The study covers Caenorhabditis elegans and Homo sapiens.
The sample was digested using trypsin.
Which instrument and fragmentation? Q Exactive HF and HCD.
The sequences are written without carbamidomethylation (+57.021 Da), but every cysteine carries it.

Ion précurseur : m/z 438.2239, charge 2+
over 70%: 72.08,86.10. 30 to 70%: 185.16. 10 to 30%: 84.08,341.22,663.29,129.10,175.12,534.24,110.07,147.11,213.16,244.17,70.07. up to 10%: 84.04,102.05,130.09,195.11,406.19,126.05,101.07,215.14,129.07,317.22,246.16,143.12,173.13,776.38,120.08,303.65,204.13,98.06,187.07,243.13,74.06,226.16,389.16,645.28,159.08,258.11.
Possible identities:
- VLEQCAR	very strong
PTMs: only the fixed ones
Formula: C35H62N12O12S
Explained intensity: 65%
Bond coverage: 5 of 6
From protein: Unconventional myosin-XIX (MYO19, Q96H55)
Location: 760-766
Precursor neutral mass: 874.433 Da
Matched peaks:
y1: 175.12
y2: 246.16
y3: 406.19
y4: 534.24
y5: 663.29
b2: 213.16
y3-17: 389.16
y5-18: 645.28
a2: 185.16
internal LE-28: 215.14
internal LE: 243.13
internal EQ: 258.11
immonium V: 72.08
immonium E-18: 84.04
immonium L/I: 86.10
immonium Q: 101.07
immonium E: 102.05